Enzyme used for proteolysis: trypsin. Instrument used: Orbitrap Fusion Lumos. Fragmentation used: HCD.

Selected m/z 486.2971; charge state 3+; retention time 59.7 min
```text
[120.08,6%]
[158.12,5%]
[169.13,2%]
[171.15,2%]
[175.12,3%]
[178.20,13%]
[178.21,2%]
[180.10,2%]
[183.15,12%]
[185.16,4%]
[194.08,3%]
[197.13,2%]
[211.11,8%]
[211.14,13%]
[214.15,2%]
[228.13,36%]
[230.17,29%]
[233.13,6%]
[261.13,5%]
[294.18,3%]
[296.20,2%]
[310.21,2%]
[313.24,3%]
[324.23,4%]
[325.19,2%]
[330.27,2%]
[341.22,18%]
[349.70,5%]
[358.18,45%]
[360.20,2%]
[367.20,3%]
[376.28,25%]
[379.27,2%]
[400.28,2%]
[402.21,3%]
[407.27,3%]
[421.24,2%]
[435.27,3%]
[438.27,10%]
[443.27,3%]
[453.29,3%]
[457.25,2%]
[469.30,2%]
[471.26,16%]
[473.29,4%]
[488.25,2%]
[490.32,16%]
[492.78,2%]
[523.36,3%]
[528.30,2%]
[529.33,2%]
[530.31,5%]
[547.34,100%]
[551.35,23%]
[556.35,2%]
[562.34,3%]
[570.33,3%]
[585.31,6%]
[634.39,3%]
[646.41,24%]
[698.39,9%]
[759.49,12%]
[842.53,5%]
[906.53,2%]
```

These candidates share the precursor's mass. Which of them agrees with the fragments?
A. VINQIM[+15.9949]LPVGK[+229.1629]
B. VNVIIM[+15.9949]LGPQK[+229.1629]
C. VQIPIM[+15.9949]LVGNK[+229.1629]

VQIPIM[+15.9949]LVGNK[+229.1629], candidate C. Per candidate, the matched b and y ions number 1 for A, 1 for B and 11 for C.

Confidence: 99%
Fragment assignments: internal IP-CO at 183.15, b2-NH3 at 211.11, internal IP at 211.14, b2 at 228.13, whole tag at 230.17, internal IM[+15.9949]-CO at 233.13, internal IM[+15.9949] at 261.13, internal IPI at 324.23, b3 at 341.22, internal PIM[+15.9949] at 358.18, internal M[+15.9949]LV at 360.20, y1 at 376.28, b4-NH3 at 421.24, b4 at 438.27, internal IPIM[+15.9949] at 471.26, y2-NH3 at 473.29, y2 at 490.32, a5 at 523.36, y3-H2O at 529.33, y3-NH3 at 530.31, y3 at 547.34, b5 at 551.35, internal PIM[+15.9949]LV at 570.33, b6-CH4SO at 634.39, y4 at 646.41, b6 at 698.39, y5 at 759.49, y6-CH4SO at 842.53, y6 at 906.53